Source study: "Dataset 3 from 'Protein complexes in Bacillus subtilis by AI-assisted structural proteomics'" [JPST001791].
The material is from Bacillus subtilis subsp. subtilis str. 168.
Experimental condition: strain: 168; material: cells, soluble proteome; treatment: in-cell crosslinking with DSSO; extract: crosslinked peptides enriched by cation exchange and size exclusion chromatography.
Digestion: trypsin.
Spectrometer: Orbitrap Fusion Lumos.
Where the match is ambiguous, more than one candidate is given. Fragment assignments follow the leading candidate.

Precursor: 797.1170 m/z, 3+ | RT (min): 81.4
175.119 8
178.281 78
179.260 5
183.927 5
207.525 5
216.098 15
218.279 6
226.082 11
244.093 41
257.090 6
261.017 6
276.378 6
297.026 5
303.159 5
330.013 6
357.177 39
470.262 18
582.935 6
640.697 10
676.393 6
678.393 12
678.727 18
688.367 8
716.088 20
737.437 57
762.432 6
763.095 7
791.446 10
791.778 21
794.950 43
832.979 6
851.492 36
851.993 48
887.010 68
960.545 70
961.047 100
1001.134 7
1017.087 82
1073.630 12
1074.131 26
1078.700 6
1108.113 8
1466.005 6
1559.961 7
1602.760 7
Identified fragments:
m/z 961.047: y16^2 isotope
m/z 1017.087: y17^2
m/z 960.545: y16^2
m/z 887.010: y15^2
m/z 737.437: y12^2
m/z 851.993: y14^2 isotope
m/z 794.950: y13^2
m/z 244.093: b2
m/z 357.177: b3
m/z 851.492: y14^2
m/z 1074.131: y18^2 isotope
m/z 791.778: precursor-NH3^3 isotope
m/z 716.088: y18^3
m/z 470.262: b4
m/z 678.727: y17^3 isotope
m/z 216.098: a2
m/z 678.393: y17^3
m/z 1073.630: y18^2
m/z 226.082: b2-H2O
m/z 791.446: precursor-NH3^3
m/z 175.119: y1
m/z 1108.113: b19^2
m/z 688.367: b6
ID: NEILFAIDHLNEIVRPNLLR
Assignment confidence: very likely
Molecular formula: C108H177N31O30
Monoisotopic mass: 2388.3278 Da
Share of listed intensity explained: 79%
Source protein: Aminoglycoside 6-adenylyltransferase (aadK, P17585)
Protein positions: 173-192
Neutral mass: 2388.329 Da
Stretches of unproven order: N1-E2, H9-L19